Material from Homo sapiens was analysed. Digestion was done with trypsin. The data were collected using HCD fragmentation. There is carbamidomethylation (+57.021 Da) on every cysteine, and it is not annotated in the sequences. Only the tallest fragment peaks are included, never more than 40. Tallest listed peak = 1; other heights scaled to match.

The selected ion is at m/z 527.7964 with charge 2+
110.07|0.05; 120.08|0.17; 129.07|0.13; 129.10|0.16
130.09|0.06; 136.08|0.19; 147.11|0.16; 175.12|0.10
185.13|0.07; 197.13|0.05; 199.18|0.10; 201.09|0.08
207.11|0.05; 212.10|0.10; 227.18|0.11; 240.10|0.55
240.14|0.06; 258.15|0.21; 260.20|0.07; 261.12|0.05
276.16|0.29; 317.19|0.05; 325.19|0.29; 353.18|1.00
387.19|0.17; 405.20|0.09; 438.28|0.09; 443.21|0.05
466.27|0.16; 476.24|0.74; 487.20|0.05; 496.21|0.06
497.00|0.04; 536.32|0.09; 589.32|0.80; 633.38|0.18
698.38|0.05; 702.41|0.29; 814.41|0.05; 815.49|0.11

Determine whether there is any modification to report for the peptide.
Yes, list cyclisation to pyroglutamate on the N-terminus.

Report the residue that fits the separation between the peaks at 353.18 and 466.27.
The gap comes to 113.09. The residue that fits is leucine or isoleucine (L/I), residue mass 113.08.

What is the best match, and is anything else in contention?
- [Gln->pyro-Glu]-QQLLLAEEK	99%

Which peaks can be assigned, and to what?
y1-H2O at 129.10 | y1-NH3 at 130.09 | y1 at 147.11 | int(LA) at 185.13 | int(LL-CO) at 199.18 | int(AE) at 201.09 | a2 at 212.10 | int(LL) at 227.18 | b2 at 240.10 | y2-H2O at 258.15 | y2 at 276.16 | a3 at 325.19 | b3 at 353.18 | y3-H2O at 387.19 | y3 at 405.20 | a4 at 438.28 | int(LAEE) at 443.21 | b4 at 466.27 | y4 at 476.24 | y5 at 589.32 | y6 at 702.41 | y7 at 815.49

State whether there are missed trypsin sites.
None were missed.

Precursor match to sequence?
The calculated m/z equals 527.7926; accordingly, the error equals +7.2 ppm.

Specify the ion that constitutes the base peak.
mz=353.18; ion=b3; description=the first 3 residues (QQL), charge 1+

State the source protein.
Serine/threonine-protein kinase 40 (STK40, Q8N2I9), residues 381 to 389.